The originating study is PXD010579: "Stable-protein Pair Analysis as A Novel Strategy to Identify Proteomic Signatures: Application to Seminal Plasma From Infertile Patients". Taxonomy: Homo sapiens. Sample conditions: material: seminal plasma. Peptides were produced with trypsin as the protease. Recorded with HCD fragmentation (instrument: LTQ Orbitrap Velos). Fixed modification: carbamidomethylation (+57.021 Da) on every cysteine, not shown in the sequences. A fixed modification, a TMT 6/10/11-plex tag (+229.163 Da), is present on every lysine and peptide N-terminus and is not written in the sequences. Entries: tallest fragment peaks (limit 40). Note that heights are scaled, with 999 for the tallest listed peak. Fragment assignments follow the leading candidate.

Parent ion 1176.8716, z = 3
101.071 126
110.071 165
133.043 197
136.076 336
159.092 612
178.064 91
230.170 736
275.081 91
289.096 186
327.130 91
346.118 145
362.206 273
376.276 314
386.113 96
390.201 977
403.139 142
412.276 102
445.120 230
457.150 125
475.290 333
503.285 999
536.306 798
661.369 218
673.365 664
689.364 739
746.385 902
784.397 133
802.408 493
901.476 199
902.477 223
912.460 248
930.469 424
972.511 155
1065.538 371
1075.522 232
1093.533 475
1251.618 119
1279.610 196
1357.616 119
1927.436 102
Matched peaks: imm Q (101.071) | imm H (110.071) | imm C(cam) (133.043) | imm Y (136.076) | imm W (159.092) | tag ion (230.170) | CN internal (275.081) | CQ internal (289.096) | CNA internal (346.118) | a1 (362.206) | y1 (376.276) | b1 (390.201) | CQN internal (403.139) | a2 (475.290) | b2 (503.285) | y2 (536.306) | a3 (661.369) | y3 (673.365) | b3 (689.364) | b4 (746.385) | y4-H2O (784.397) | y4 (802.408) | y5 (901.476) | a6 (902.477) | b6-H2O (912.460) | b6 (930.469) | y6 (972.511) | a7 (1065.538) | b7-H2O (1075.522) | b7 (1093.533) | a8 (1251.618) | b8 (1279.610) | y9-NH3 (1357.616)
Suggested sequence: CIWGPSYWCQNTETAAQCNAVEHCK
Confidence: 99%
Competing matches: none close
Mods: only the fixed ones | Chemical formula: C145[13C]8H228N40[15N]2O46S4 | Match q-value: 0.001 | Taxon: Homo sapiens | Residues whose order the peaks leave open: P5-S6, C9-N19